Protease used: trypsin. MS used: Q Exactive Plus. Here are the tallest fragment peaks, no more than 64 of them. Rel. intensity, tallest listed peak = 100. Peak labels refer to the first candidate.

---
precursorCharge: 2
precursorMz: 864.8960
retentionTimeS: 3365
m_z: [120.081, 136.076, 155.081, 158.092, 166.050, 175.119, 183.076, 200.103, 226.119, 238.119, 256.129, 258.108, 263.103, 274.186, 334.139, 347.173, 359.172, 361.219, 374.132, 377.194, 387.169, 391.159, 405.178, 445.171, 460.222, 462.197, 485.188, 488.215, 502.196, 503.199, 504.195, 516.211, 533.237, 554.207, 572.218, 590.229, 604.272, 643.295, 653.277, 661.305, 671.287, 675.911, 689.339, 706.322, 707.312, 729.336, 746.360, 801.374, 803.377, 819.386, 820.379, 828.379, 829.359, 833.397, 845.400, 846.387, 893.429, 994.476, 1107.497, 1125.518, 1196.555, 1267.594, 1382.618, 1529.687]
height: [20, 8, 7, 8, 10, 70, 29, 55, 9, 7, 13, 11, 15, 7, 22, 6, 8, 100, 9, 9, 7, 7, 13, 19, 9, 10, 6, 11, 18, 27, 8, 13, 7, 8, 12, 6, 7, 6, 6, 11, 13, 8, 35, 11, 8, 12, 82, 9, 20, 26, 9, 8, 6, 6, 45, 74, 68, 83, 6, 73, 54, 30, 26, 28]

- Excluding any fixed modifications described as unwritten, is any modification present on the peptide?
  Negative.

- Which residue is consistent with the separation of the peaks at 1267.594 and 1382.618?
  The gap equals 115.024 and corresponds to aspartate (D), which has a residue mass of 115.027.

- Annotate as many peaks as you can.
    175.119 y1
  377.194 y3
  689.339 y6
  746.360 y7
  893.429 y8
  994.476 y9
  1125.518 y10
  1196.555 y11
  1267.594 y12
  1382.618 y13
  1529.687 y14
  200.103 b2
  347.173 b3
  462.197 b4
  533.237 b5
  604.272 b6
  158.092 y1-NH3
  729.336 y7-NH3
  1107.497 y10-H2O
  820.379 y15-H2O^2
  183.076 b2-NH3
  445.171 b4-NH3
  516.211 b5-NH3
  155.081 internal GP
  258.108 internal DAA
  263.103 internal FD
  334.139 internal FDA
  391.159 internal QFD
  405.178 internal FDAA
  120.081 F immonium

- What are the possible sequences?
    AQFDAAMTFGPSQMAR: very high, 99%

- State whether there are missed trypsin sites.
  No missed cleavages.